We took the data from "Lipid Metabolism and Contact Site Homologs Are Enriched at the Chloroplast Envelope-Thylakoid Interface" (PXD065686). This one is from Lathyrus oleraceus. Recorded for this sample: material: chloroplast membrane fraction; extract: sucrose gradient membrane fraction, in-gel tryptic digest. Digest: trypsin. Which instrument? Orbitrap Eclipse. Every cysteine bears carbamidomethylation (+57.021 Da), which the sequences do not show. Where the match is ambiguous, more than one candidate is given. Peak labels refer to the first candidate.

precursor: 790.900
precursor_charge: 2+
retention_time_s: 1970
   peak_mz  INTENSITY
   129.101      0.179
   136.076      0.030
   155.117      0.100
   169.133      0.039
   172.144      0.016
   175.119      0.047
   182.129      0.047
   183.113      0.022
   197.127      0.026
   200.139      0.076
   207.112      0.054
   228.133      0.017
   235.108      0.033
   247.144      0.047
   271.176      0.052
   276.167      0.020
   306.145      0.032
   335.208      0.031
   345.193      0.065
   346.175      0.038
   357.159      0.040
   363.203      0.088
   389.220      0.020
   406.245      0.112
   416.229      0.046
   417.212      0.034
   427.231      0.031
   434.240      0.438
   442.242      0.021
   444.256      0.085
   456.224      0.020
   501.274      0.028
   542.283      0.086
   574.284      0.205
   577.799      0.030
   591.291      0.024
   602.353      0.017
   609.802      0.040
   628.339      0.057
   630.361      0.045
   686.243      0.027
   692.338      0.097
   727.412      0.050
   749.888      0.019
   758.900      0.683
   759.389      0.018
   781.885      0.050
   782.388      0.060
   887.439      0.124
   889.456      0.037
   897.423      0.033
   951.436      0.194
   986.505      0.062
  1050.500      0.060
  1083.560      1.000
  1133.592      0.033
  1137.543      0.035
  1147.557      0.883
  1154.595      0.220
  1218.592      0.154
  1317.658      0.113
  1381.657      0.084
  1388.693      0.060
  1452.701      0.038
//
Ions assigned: 175.12 y1, 444.26 y4, 591.29 y5, 692.34 y6, 951.44 y8, 1050.50 y9, 1147.56 y10, 574.28 y10^2+, 1218.59 y11, 609.80 y11^2+, 1381.66 y12, 1452.70 y13, 200.14 b2, 363.20 b3, 434.24 b4, 630.36 b6, 889.46 b8, 1137.54 b10, 427.23 y4-NH3, 628.34 y6-CH4SO, 727.41 y7-CH4SO, 887.44 y8-CH4SO, 986.51 y9-CH4SO, 1083.56 y10-CH4SO, 542.28 y10-CH4SO^2+, 1154.60 y11-CH4SO, 577.80 y11-CH4SO^2+, 1317.66 y12-CH4SO, 1388.69 y13-CH4SO, 182.13 b2-H2O, 183.11 b2-NH3, 345.19 b3-H2O, 346.18 b3-NH3, 416.23 b4-H2O, 417.21 b4-NH3, 172.14 a2, 335.21 a3, 406.25 a4, 758.90 p-CH4SO^2+, 781.89 p-H2O^2+, 782.39 p-NH3^2+, 169.13 int PV-CO, 197.13 int PV, 207.11 int AY-CO, 235.11 int AY, 306.15 int AYA, 357.16 int PVC, 456.22 int PVCV, 136.08 imm. Y
Possible identities:
#1 KAYAPVCVTM(+15.99)PTAR, near certain
Formula: C68H113N19O20S2
Monoisotopic mass: 1579.7851 Da
Intensity explained: 90%
Bonds covered: 10 of 13
Protein match: Photosystem II 5 kDa protein, chloroplastic (KIW84_074848, A0A9D4VSA9)
Protein positions: 90-103
Neutral mass: 1579.785 Da